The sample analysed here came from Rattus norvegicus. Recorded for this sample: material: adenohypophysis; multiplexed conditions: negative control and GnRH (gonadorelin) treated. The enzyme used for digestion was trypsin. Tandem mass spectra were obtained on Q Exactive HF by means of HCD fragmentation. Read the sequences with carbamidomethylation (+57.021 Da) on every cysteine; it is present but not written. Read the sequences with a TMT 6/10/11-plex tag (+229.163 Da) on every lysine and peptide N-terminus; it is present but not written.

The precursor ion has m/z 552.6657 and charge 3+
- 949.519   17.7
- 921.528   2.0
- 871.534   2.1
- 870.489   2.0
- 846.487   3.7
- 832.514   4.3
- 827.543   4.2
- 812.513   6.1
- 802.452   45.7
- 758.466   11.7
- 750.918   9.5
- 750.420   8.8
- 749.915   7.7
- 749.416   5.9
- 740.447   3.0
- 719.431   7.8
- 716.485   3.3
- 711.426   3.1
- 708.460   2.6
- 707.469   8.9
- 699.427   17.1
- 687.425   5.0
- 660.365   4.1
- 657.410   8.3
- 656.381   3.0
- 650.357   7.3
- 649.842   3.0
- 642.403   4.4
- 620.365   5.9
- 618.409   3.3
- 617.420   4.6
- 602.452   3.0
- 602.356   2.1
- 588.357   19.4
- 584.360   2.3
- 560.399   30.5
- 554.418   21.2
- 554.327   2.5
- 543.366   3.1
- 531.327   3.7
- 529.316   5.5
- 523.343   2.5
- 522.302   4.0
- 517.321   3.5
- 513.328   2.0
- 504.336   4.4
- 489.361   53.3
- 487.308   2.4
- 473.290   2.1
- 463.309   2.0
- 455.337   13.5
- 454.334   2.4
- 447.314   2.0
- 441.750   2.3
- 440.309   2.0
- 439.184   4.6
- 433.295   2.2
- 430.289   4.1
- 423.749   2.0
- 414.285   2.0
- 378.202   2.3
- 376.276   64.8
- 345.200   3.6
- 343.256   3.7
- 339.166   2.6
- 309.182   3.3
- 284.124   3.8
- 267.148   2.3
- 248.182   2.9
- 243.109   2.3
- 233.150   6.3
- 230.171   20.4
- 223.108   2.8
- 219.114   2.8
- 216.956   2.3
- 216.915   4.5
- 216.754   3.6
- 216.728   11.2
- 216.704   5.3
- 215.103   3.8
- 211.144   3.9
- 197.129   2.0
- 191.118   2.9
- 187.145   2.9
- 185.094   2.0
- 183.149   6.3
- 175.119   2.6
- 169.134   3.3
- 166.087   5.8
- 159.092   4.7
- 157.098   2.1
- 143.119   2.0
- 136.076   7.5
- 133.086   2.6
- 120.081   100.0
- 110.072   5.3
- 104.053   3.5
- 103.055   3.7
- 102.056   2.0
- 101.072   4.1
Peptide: SLSAVDFFALK
Probability: 0.99
Other contenders: none close
Modified residues: only the fixed ones
Formula: C73[13C]8H128N14[15N]2O20
Matched intensity: 51%
Bond coverage: 9 of 10
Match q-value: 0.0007
Observed mass: 1654.975 Da
Residues whose order the peaks leave open: S1-L2
Annotated peaks:
immonium F	120.08
internal FA-CO	191.12
internal VD	215.10
internal FA	219.11
whole tag	230.17
y1	376.28
b2	430.29
y2	489.36
b3	517.32
y3-NH3	543.37
y3	560.40
b4	588.36
b5	687.43
y4	707.47
b6	802.45
a7	921.53
b7	949.52
Further peaks fit a co-eluting peptide: EGLLGLQNLLK (3+), giving b3 529.32, b4 642.40, b5 699.43, y4 716.49, b6 812.51